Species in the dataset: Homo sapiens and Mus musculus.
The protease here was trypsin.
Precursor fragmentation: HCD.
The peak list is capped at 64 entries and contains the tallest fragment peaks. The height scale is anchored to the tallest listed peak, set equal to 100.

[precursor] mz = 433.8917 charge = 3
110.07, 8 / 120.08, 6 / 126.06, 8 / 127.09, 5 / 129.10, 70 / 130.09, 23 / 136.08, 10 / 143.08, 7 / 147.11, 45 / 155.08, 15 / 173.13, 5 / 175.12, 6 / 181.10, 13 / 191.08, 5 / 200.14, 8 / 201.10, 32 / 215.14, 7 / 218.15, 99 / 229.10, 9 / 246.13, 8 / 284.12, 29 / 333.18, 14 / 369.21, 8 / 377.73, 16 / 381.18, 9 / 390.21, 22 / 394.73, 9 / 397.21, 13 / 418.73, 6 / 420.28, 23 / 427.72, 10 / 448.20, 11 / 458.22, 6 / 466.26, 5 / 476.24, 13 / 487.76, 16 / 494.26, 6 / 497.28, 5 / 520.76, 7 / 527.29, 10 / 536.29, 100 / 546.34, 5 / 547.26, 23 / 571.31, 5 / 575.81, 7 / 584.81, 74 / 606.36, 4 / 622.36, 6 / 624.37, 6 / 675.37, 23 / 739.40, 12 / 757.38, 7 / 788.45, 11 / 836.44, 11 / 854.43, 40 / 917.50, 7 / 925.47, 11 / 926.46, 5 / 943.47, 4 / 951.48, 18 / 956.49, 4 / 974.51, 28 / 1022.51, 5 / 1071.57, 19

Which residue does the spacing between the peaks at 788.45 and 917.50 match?
The residue matching the gap of 129.05 is glutamate (E), residue mass 129.04.

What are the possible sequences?
#1 MPPGEIKVDDAK	99%

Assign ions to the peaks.
127.09: internal PG-CO | 129.10: y1-H2O | 130.09: y1-NH3 | 147.11: y1 | 155.08: internal PG | 200.14: y2-H2O | 201.10: a2 | 218.15: y2 | 229.10: b2 | 284.12: internal PGE | 333.18: y3 | 381.18: internal PPGE | 390.21: y11+++ | 394.73: y7++ | 397.21: internal PGEI | 448.20: y4 | 458.22: internal KVDD | 487.76: y9++ | 527.29: y10-H2O++ | 536.29: y10++ | 575.81: y11-H2O++ | 584.81: y11++ | 622.36: internal PPGEIK | 624.37: internal PGEIKV | 675.37: y6 | 788.45: y7 | 917.50: y8 | 974.51: y9 | 1071.57: y10